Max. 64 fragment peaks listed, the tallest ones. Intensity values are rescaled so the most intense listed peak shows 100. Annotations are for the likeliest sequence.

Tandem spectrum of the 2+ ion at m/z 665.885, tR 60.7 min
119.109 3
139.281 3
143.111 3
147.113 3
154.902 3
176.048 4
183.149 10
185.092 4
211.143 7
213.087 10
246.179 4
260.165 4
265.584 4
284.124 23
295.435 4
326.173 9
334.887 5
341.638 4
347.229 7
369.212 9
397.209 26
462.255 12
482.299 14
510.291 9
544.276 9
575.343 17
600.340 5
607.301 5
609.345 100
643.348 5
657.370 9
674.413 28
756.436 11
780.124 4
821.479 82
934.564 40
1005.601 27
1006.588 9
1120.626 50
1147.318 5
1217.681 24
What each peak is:
147.11: y1
246.18: y2
347.23: y3
462.26: y4
575.34: y5
674.41: y6
821.48: y7
934.56: y8
1005.60: y9
1120.63: y10
1217.68: y11
609.35: y11^2
211.14: b2
326.17: b3
397.21: b4
510.29: b5
657.37: b6
756.44: b7
600.34: y11-18^2
183.15: a2
369.21: a4
482.30: a5
185.09: internal PD-28
213.09: internal PD
284.12: internal PDA
544.28: internal PDALF
643.35: internal PDALFV
Top hit: LPDALFVIDTVK
Confidence in the match: almost certain, 99%
Other candidates: none
Molecular formula: C63H103N13O18
Monoisotopic mass: 1329.7544 Da
Share of listed intensity explained: 90%
Cleavages seen: 11 of 11
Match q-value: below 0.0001
From protein: Small ribosomal subunit protein uS2 (rpsB, A0A0D8FWS9)
Protein positions: 160-171
Taxon: Ferrimicrobium acidiphilum
Observed mass: 1329.755 Da

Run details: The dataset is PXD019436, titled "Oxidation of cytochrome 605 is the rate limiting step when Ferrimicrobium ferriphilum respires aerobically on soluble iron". Source species: Ferrimicrobium acidiphilum DSM 19497. The sample: strain: DSM 19497; material: cells. Protease for the digest: trypsin. Spectra from Orbitrap Fusion, fragmentation method HCD.